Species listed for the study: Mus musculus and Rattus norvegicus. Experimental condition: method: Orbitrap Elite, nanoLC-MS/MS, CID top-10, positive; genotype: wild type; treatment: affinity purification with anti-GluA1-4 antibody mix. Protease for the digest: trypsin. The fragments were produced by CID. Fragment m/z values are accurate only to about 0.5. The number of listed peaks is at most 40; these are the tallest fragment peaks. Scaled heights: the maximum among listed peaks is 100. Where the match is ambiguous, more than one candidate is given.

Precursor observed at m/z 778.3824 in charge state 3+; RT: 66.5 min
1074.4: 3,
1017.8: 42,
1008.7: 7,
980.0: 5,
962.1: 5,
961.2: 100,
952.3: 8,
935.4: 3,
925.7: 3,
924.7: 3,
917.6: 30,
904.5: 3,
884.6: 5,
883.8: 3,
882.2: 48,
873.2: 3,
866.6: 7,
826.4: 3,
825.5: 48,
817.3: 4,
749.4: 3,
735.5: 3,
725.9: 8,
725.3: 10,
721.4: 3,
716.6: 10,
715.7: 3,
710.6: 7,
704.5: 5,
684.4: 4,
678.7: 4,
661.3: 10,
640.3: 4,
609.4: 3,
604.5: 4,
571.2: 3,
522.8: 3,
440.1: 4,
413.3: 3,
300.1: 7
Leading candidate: DALLSALSIQNYHLE(+14.02)C(+57.02)NETK, 40% / DALLSALSIQNYHLEC(+57.02)NE(+14.02)TK, 40% / another sequence or form, 20%
Measured neutral mass: 2332.125 Da
Peak assignments for the first candidate: 300.1 b3; 413.3 b4; 571.2 b6; 661.3 y10 2+; 684.4 b7; 716.6 y18 3+ or y11-H2O 2+; 725.3 y11 2+; 825.5 y13 2+; 882.2 y14 2+; 884.6 b9; 917.6 y15 2+; 961.2 y16 2+; 1017.8 y17 2+